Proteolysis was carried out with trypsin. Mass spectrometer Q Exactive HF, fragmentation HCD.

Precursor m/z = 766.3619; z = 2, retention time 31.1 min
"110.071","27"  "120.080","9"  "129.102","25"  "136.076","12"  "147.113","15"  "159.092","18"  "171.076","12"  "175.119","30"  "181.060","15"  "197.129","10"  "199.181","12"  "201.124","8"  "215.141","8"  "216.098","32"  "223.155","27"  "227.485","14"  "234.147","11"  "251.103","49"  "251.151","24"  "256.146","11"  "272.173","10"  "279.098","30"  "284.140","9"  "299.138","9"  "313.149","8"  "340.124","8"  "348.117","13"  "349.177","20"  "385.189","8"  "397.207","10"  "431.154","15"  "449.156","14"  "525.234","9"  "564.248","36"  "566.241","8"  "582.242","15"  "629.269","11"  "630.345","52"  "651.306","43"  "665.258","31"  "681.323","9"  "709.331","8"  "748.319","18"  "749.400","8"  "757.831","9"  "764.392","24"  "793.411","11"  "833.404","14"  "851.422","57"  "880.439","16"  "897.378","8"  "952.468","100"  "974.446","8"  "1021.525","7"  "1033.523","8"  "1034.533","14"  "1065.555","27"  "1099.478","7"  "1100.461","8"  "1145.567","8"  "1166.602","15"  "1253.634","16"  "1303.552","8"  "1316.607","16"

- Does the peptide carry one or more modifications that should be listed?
  Negative.

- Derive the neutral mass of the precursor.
  1530.709 Da, the result of (m/z minus 1.00728) times 2.

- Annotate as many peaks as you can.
  175.12 is y1, 651.31 is y6, 764.39 is y7, 851.42 is y8, 952.47 is y9, 1065.56 is y10, 1166.60 is y11, 1253.63 is y12, 279.10 is b2, 833.40 is y8-H2O, 348.12 is b3-H2O, 251.10 is a2, 136.08 is imm. Y

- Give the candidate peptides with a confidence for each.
  DYSTLTSLSSQSSR
ID confidence: very strong, 99%

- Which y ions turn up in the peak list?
  y1, y6, y7, y8, y9, y10, y11 and y12.